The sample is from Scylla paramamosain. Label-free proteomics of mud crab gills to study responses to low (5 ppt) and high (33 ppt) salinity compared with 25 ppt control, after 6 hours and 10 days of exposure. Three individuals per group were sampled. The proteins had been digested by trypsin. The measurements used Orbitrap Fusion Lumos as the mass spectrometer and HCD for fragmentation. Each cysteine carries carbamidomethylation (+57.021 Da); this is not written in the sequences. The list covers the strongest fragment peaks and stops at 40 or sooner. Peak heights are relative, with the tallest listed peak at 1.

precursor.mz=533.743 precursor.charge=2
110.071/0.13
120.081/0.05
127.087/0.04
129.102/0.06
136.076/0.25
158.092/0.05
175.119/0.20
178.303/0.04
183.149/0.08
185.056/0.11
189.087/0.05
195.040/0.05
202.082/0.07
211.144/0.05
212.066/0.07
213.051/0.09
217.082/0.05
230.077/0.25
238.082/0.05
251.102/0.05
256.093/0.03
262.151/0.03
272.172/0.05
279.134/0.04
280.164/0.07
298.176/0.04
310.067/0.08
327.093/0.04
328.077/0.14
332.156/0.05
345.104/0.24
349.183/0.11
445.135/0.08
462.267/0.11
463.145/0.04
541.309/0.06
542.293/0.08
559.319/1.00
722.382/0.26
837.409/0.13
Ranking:
1. DNDYPLSSR (confident)
Elemental formula: C44H67N13O18
Monoisotopic mass: 1065.4727 Da
Bonds covered: 7 of 8
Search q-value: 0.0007
Neutral mass: 1065.471 Da
Explained peaks: y5 559.32 | y6 722.38 | b2 230.08 | Imm-Y 136.08 | b3 345.10 | y1 175.12 | b3-NH3 328.08 | y7 837.41 | y4 462.27 | y3 349.18 | b2-NH3 213.05 | y5-NH3 542.29 | int PL-CO 183.15 | b2-H2O 212.07 | y5 2+ 280.16 | a2 202.08 | y5-H2O 541.31 | y3-NH3 332.16 | y1-NH3 158.09 | int PL 211.14 | b3-H2O 327.09 | int PLS 298.18 | y2 262.15